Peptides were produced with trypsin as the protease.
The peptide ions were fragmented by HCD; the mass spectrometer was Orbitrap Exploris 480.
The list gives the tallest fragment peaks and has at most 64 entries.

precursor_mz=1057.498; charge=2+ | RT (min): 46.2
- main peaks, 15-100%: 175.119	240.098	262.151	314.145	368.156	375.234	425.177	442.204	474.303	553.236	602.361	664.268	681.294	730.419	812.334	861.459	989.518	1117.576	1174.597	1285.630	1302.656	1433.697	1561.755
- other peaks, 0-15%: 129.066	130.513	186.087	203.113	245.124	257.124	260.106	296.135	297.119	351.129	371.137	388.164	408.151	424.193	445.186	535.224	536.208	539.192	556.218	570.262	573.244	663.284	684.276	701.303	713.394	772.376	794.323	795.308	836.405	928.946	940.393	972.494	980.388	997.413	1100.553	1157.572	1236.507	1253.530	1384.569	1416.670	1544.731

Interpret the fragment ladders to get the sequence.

Precursor m/z 1057.498 at 2+ works out to 2112.981 Da neutral mass.

y ladder, starting at 19.018 for water plus a proton, read from the C-terminus:
y1 175.119: +156.101 = R
y2 262.151: +87.032 = S
y3 375.234: +113.083 = L/I
y4 474.303: +99.069 = V
y5 602.361: +128.058 = Q
y6 730.419: +128.058 = Q
y7 861.459: +131.040 = M
y8 989.518: +128.059 = Q
y9 1117.576: +128.058 = Q
y10 1174.597: +57.021 = G
y11 1302.656: +128.059 = Q
y12 1433.697: +131.041 = M
y13 1561.755: +128.058 = Q
Beyond the last y ion, up to the whole peptide (MH+): 552.23 = a gap, left open

b ladder, starting at 1.007 for a proton, read from the N-terminus:
b? 240.098: +239.091 = a gap, left open
b? 368.156: +128.058 = Q
b? 425.177: +57.021 = G
b? 553.236: +128.059 = Q
b? 681.294: +128.058 = Q
b? 812.334: +131.040 = M
b? 940.393: +128.059 = Q
b? 997.413: +57.020 = G
b? 1253.530: +256.117 = perhaps Q + Q
b? 1384.569: +131.039 = M

Sequence with mass gaps: (239.091 Da)QGQQMQGQQMQQVLSR. I and L are not distinguished.

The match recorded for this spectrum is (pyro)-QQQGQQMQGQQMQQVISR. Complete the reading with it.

239.091 = (pyro)-QQ (calculated 239.091)
The peptide's calculated mass is 2112.979 Da.

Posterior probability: 99%
Annotation:
- y1, 175.119
- int(QG), 186.087
- b2, 240.098
- y2-NH3, 245.124
- int(QQ), 257.124
- int(QM), 260.106
- y2, 262.151
- int(QQG), 314.145
- b3-NH3, 351.129
- b3, 368.156
- y3, 375.234
- int(QQM), 388.164
- b4-NH3, 408.151
- b4, 425.177
- int(QQGQ), 442.204
- int(GQQM), 445.186
- y4, 474.303
- b5-H2O, 535.224
- b5-NH3, 536.208
- b5, 553.236
- y5, 602.361
- b6-H2O, 663.284
- b6-NH3, 664.268
- b6, 681.294
- y6-NH3, 713.394
- y6, 730.419
- y13-H2O^2, 772.376
- b7-H2O, 794.323
- b7-NH3, 795.308
- b7, 812.334
- y14-H2O^2, 836.405
- y7, 861.459
- y16-H2O^2, 928.946
- b8, 940.393
- y8-NH3, 972.494
- b9-NH3, 980.388
- y8, 989.518
- b9, 997.413
- y9-NH3, 1100.553
- y9, 1117.576
- y10-NH3, 1157.572
- y10, 1174.597
- b11-NH3, 1236.507
- b11, 1253.530
- y11-NH3, 1285.630
- y11, 1302.656
- b12, 1384.569
- y12-NH3, 1416.670
- y12, 1433.697
- y13-NH3, 1544.731
- y13, 1561.755